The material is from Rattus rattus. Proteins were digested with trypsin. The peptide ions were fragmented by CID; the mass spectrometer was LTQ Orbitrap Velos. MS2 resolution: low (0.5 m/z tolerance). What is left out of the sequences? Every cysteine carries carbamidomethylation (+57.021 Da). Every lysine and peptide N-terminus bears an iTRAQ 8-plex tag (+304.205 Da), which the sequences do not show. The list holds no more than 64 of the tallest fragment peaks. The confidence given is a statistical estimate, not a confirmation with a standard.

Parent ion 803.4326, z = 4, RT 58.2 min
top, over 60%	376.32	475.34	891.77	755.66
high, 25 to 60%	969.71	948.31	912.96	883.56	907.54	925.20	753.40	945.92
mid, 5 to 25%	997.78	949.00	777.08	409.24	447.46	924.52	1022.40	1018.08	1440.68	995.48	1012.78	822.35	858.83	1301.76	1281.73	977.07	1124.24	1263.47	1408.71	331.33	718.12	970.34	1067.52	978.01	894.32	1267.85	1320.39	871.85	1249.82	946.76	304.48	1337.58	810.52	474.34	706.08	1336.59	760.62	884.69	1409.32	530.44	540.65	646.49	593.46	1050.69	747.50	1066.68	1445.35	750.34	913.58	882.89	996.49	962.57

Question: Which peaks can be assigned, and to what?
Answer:
* 331.33 = y2+
* 540.65 = y8++
* 777.08 = y18+++
* 1320.39 = y21++
* 912.96 = y22+++
* 945.92 = y23+++
* 376.32 = b1+
* 475.34 = b2+
* 883.56 = b6+
* 822.35 = b12++
* 1066.68 = b16++
* 1263.47 = b19++
* 1440.68 = b22++
* 1409.32 = y23-H2O++
* 750.34 = b5-H2O+
* 447.46 = a2+
* 884.69 = b6+ iso1

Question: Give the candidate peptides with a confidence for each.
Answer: AVPPVDIVFERDM[Oxidation]LTQTYELIERR (99%)

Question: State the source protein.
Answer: General transcription factor 3C polypeptide 1 (Gtf3c1, Q63505, Rattus norvegicus), residues 359 to 382.

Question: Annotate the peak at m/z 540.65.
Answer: That peak, m/z 540.65, is y8++: the last 8 residues (TYELIERR), charge 2+.

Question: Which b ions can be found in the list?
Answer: b1, b2, b6, b12, b16, b19 and b22.